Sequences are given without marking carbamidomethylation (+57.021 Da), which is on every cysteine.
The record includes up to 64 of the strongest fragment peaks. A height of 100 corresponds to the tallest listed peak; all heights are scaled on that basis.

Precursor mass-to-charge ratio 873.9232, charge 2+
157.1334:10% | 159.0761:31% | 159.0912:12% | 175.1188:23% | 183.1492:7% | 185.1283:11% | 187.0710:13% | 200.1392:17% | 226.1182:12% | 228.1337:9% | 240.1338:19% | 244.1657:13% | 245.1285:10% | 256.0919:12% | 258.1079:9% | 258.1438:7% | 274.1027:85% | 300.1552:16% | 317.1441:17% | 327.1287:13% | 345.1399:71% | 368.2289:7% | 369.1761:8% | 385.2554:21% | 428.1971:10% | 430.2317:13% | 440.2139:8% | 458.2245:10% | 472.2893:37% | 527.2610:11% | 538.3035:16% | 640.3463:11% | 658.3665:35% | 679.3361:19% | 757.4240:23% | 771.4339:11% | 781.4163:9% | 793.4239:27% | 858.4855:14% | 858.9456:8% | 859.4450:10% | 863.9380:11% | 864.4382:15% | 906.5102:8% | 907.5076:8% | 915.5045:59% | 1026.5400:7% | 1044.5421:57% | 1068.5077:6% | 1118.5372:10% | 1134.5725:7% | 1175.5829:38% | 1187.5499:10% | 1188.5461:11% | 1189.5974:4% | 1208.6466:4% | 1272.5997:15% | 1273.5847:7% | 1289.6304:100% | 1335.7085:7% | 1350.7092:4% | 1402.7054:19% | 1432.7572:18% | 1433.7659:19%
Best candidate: SADAINMEGTVWSPLR
P(correct): 0.99
Formula: C75H119N21O25S; Monoisotopic mass: 1745.8407 Da; Precursor error: -5.0 ppm; Intensity explained: 70%; Protein: N-terminal double-transmembrane domain protein (SPO0137, Q5LWT0); Observed mass: 1745.832 Da
Identified fragments:
157.1334:10% [internal AI-CO] | 159.0761:31% [b2] | 159.0912:12% [Imm-W] | 175.1188:23% [y1] | 183.1492:7% [?] | 185.1283:11% [internal AI] | 187.0710:13% [internal AD] | 200.1392:17% [internal IN-CO] | 226.1182:12% [?] | 228.1337:9% [internal IN] | 240.1338:19% [internal GTV-H2O] | 244.1657:13% [?] | 245.1285:10% [?] | 256.0919:12% [b3-H2O] | 258.1079:9% [internal ADA] | 258.1438:7% [internal GTV] | 274.1027:85% [b3] | 300.1552:16% [internal DAI] | 317.1441:17% [a4] | 327.1287:13% [b4-H2O] | 345.1399:71% [b4] | 368.2289:7% [y3-NH3] | 369.1761:8% [?] | 385.2554:21% [y3] | 428.1971:10% [?] | 430.2317:13% [a5] | 440.2139:8% [b5-H2O] | 458.2245:10% [b5] | 472.2893:37% [y4] | 527.2610:11% [?] | 538.3035:16% [?] | 640.3463:11% [?] | 658.3665:35% [y5] | 679.3361:19% [?] | 757.4240:23% [?] | 771.4339:11% [?] | 781.4163:9% [?] | 793.4239:27% [?] | 858.4855:14% [y7] | 858.9456:8% [?] | 859.4450:10% [?] | 863.9380:11% [?] | 864.4382:15% [?] | 906.5102:8% [?] | 907.5076:8% [?] | 915.5045:59% [y8] | 1026.5400:7% [y9-H2O] | 1044.5421:57% [y9] | 1068.5077:6% [?] | 1118.5372:10% [?] | 1134.5725:7% [?] | 1175.5829:38% [y10] | 1187.5499:10% [?] | 1188.5461:11% [?] | 1189.5974:4% [?] | 1208.6466:4% [?] | 1272.5997:15% [y11-NH3] | 1273.5847:7% [?] | 1289.6304:100% [y11] | 1335.7085:7% [?] | 1350.7092:4% [?] | 1402.7054:19% [y12] | 1432.7572:18% [?] | 1433.7659:19% [?]

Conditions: Species listed for the study: Alteromonas macleodii and Ruegeria pomeroyi DSS-3. Conditions of this sample: strain: DSS-3; material: cells; medium: acetate. The protease here was trypsin. What were the spectra measured on? Orbitrap Fusion.